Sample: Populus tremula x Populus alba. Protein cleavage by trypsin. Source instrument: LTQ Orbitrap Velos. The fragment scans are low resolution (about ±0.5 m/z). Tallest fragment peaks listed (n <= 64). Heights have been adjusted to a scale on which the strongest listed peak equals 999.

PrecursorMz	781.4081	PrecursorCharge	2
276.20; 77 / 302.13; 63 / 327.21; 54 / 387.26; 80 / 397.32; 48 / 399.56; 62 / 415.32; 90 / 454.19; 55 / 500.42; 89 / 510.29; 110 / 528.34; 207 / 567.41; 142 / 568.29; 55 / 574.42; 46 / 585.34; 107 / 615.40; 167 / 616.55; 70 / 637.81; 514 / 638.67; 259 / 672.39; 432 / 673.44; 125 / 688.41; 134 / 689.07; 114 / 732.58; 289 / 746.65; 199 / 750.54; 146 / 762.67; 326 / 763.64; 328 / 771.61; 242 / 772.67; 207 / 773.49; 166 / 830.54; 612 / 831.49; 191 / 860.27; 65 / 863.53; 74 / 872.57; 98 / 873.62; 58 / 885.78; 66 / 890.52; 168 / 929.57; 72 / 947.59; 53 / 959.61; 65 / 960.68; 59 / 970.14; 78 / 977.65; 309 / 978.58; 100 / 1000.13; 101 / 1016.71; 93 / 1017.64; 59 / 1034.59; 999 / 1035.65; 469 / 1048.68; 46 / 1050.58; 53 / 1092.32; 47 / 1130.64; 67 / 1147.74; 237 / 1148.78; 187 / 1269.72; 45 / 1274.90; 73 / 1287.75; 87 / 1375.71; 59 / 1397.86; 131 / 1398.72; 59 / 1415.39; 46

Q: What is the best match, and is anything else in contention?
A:
* SVDILGFGTGPELEK	99%

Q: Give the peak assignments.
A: 276.20 is y2; 302.13 is b3; 397.32 is b4-18; 415.32 is b4; 500.42 is a5; 510.29 is b5-18; 528.34 is b5; 567.41 is b6-18; 568.29 is b6-18 isotope; 574.42 is y11^2+; 585.34 is b6; 615.40 is y5; 616.55 is y5 isotope; 672.39 is y6; 673.44 is y6 isotope; 688.41 is y13^2+; 732.58 is b7; 773.49 is y7; 830.54 is y8; 831.49 is y8 isotope; 872.57 is b9-18; 873.62 is b9-18 isotope; 890.52 is b9; 929.57 is b10-18; 947.59 is b10; 959.61 is y9-18; 977.65 is y9; 978.58 is y9 isotope; 1034.59 is y10; 1035.65 is y10 isotope; 1130.64 is y11-17; 1147.74 is y11; 1148.78 is y11 isotope; 1269.72 is b13-17; 1375.71 is y13; 1397.86 is b14-18; 1398.72 is b14-18 isotope